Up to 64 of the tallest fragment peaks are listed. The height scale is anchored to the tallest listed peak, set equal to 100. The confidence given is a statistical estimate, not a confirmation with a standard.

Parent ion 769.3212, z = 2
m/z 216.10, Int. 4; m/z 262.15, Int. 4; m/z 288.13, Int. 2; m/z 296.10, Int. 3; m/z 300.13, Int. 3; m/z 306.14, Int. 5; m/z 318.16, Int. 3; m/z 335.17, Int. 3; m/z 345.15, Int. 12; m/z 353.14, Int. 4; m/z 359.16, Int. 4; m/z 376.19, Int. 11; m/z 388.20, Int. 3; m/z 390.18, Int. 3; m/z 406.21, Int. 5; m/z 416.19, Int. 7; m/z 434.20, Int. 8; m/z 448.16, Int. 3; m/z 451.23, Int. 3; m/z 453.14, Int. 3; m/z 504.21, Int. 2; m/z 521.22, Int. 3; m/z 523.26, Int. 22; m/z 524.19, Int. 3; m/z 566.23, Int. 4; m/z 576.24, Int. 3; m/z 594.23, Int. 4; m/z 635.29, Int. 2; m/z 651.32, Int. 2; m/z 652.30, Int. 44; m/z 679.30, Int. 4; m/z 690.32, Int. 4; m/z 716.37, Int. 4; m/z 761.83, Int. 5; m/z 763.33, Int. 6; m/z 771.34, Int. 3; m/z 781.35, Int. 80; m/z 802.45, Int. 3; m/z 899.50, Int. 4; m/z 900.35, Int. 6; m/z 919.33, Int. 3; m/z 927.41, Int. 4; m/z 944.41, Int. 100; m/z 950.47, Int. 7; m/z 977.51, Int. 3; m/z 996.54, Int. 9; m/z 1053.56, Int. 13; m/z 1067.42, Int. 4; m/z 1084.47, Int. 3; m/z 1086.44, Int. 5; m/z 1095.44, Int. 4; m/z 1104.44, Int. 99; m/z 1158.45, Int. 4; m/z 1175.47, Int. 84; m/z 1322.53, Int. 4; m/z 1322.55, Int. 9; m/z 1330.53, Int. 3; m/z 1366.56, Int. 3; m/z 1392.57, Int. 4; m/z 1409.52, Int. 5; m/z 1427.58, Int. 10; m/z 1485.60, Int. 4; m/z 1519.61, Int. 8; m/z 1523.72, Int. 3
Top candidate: GASFAC[+57.0215]YEEFNSR
Probability correct: 99%
Next best: none found
Mods: carbamidomethylation on C6
Molecular formula: C66H92N18O23S
Calculated mass: 1536.6303 Da
Bonds covered: 9 of 12
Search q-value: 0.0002
Source protein: Disintegrin and metalloproteinase domain-containing protein 5 (Adam5, Q3TTE0)
Taxon: Mus musculus
Precursor neutral mass: 1536.628 Da
Order not fixed by the main ion series: G1-S3, S12-R13
Annotation: 262.15 y2; 376.19 y3; 523.26 y4; 652.30 y5; 781.35 y6; 944.41 y7; 1104.44 y8; 1175.47 y9; 1322.55 y10; 216.10 b3; 434.20 b5; 594.23 b6; 359.16 y3-NH3; 763.33 y6-H2O; 1158.45 y9-NH3; 345.15 b4-H2O; 416.19 b5-H2O; 406.21 a5; 453.14 C[+57.0215]YE internal

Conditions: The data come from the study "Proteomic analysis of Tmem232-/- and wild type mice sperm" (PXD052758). The sample comes from Mus musculus. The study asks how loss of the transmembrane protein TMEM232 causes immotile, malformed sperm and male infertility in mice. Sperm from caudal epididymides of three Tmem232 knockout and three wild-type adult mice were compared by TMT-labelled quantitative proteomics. Sample details: material: sperm from caudal epididymis; time: 8 weeks old; multiplexed genotypes: Tmem232 knockout and wild type. Protein cleavage by trypsin. Data acquired on timsTOF Pro. Peaks come from MaxQuant's processed lists, in which most multiply charged fragments are given as 1+.